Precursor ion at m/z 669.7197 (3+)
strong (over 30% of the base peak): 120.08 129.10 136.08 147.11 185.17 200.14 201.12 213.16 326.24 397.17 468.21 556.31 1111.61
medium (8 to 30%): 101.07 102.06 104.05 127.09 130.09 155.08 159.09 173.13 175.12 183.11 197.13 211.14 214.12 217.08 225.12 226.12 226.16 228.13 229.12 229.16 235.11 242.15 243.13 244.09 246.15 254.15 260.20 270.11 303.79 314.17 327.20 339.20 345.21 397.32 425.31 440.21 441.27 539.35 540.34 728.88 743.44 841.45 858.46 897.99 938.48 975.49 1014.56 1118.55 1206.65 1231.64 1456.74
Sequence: LVLPKPQISDGELEEIVK
P(correct): 0.90
Alternatives: none
Elemental formula: C91H155N21O29; Theoretical neutral mass: 2006.1300 Da; Error: +3.6 ppm; Explained intensity: 36%; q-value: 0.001; Source protein: Cell division cycle 5-related protein (LOC116286309, A0A6P8H7D8); Residues: 296-313; Order not fixed by the main ion series: L1-V2, P4-K5, P6-Q7, S9-V17
Matched peaks: y1 147.11, y10 1118.55, y11 1231.64, y13 1456.74, y13²⁺ 728.88, y15²⁺ 841.45, y16²⁺ 897.99, b2 213.16, b3 326.24, y1-H2O 129.10, y1-NH3 130.09, y2-NH3 229.16, a2 185.17, internal-PQI 339.20, immonium Q 101.07, immonium E 102.06

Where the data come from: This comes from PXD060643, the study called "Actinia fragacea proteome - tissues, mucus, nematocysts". organism=Actinia fragacea. Conditions of this sample: extract: SDT buffer protein extract, trypsin digest. Enzyme: trypsin. Spectra were recorded on Q Exactive HF using HCD fragmentation.